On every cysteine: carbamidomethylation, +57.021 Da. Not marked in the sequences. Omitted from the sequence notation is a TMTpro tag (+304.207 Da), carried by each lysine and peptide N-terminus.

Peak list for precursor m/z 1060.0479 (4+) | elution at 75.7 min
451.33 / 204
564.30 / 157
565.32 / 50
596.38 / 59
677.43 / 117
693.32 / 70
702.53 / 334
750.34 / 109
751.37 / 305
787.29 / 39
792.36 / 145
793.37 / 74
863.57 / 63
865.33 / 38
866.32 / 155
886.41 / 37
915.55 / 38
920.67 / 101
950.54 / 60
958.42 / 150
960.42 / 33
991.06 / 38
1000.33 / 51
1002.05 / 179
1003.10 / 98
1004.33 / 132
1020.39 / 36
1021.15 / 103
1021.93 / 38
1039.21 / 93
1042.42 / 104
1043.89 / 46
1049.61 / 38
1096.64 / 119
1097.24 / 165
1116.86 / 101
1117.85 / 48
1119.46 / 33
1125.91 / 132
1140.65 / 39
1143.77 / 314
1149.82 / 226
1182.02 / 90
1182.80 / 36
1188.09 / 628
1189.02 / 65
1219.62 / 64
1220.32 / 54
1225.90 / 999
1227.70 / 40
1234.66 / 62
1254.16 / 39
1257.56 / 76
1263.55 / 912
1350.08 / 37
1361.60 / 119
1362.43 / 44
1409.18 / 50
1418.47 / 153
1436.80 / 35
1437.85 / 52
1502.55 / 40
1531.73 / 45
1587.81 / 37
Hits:
- QREEQAEP[+15.9949]DGTEEADKSAYLMGLNSADLLK (prob. 0.55)
Ions assigned:
  451.33 y1
  564.30 y2
  565.32 y2 M+1
  677.43 y3
  702.53 b9++
  792.36 y4
  793.37 y4 M+1
  863.57 y5
  866.32 b18+++
  920.67 b19+++ or y20-H2O+++
  950.54 y6
  958.42 b5-NH3 or b20+++
  1002.05 b21+++
  1021.15 b22+++
  1096.64 b24+++
  1116.86 y15++
  1125.91 b25+++
  1219.62 b16++
  1234.66 y9
  1254.16 b17-H2O++
  1263.55 b17++
  1436.80 b20++
  1531.73 y23++

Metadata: The sample under study is from Homo sapiens. The proteins had been digested by trypsin. How were the spectra acquired? On Orbitrap Fusion Lumos, using CID. The fragment scans are low resolution (about ±0.5 m/z).